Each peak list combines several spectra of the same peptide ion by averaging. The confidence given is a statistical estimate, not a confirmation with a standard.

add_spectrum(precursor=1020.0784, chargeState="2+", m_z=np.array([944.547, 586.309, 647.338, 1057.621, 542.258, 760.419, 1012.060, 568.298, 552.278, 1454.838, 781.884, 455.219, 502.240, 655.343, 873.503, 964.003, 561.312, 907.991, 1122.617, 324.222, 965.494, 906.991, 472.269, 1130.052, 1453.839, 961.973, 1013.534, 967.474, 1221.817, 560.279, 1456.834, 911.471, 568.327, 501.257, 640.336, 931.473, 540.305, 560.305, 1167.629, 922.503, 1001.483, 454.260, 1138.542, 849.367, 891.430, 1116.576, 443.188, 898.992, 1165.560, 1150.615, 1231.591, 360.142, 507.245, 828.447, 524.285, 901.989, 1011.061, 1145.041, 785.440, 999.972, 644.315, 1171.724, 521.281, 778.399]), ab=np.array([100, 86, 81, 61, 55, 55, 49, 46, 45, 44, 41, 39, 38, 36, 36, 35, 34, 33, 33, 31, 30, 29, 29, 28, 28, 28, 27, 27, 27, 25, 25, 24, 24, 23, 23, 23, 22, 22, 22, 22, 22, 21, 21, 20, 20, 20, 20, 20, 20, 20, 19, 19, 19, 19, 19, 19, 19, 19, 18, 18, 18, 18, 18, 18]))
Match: LISASNPDAILALLSGAGLSR (90%)
Monoisotopic mass: 2038.1423 Da; Matched intensity: 36%; Order taken from the database: S3-S5, P7-I10, G16-R21
Peak assignments: 360.142 is int. SASN; 454.260 is b5-H2O; 472.269 is b5; 560.305 is y6; 568.298 is b6-H2O; 586.309 is b6; 647.338 is y7; 760.419 is y8; 873.503 is y9; 906.991 is y19++; 944.547 is y10; 965.494 is b10-NH3; 1011.061 is precursor-H2O++; 1057.621 is y11; 1453.839 is y15; 1454.838 is y15 M+1

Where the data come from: This one is from Zea mays. Fragmentation | CID.